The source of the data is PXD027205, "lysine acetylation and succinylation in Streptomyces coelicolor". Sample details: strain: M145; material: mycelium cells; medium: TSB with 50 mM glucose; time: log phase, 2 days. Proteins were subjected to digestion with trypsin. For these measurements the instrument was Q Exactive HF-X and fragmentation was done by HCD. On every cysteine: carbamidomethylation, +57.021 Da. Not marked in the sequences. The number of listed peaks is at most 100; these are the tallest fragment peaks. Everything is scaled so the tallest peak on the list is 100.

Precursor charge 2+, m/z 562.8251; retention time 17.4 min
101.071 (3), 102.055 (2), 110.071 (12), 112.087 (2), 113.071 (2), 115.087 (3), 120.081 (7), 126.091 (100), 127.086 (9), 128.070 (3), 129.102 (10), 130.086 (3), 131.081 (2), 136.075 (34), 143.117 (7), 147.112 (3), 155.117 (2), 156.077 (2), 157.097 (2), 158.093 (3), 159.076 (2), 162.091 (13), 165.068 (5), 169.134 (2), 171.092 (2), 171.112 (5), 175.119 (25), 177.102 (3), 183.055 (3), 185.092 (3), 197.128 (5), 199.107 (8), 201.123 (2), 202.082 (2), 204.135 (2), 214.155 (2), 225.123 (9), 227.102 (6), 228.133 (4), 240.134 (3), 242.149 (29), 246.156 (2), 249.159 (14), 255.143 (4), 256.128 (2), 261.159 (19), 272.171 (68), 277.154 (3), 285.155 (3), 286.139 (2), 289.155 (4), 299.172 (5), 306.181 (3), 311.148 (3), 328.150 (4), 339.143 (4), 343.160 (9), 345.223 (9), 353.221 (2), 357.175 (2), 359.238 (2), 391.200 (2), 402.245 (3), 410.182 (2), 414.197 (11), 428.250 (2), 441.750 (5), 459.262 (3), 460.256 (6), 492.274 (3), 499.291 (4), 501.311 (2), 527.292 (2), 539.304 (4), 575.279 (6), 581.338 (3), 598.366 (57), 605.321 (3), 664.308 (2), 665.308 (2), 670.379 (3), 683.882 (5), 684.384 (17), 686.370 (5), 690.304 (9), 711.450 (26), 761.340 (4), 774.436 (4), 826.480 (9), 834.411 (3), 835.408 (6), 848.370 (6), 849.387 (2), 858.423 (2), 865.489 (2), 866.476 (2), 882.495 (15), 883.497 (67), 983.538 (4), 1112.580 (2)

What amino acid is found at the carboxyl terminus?
The residue is arginine (R).

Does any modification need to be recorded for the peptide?
Reportable modification: yes; acetylation on K2.

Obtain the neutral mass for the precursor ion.
1123.636 Da, from (m/z − 1.00728) × 2.

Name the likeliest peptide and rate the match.
AK[+42.0106]GDIPAALAR (0.99)

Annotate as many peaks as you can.
y1	175.119
y2	246.156
y3	359.238
y5	501.311
y6	598.366
y7	711.450
y8	826.480
y9	883.497
b2	242.149
b3	299.172
b4	414.197
y1-NH3	158.093
y6-NH3	581.338
y9-H2O	865.489
y9-NH3	866.476
b2-NH3	225.123
a2	214.155
int(PAA)	240.134
int(GDI)	286.139
int(K[+42.0106]GD)	343.160
Imm-R-NH3	112.087
Imm-K(ac)-NH3	126.091
Imm-K(ac)	143.117

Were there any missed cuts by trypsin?
No.

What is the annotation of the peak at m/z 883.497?
The signal at m/z 883.497 corresponds to y9, namely the last 9 residues (GDIPAALAR), charge 1+.

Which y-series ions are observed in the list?
y1, y2, y3, y5, y6, y7, y8 and y9.

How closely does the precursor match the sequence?
A theoretical m/z of 562.8248 puts the error at +0.6 ppm.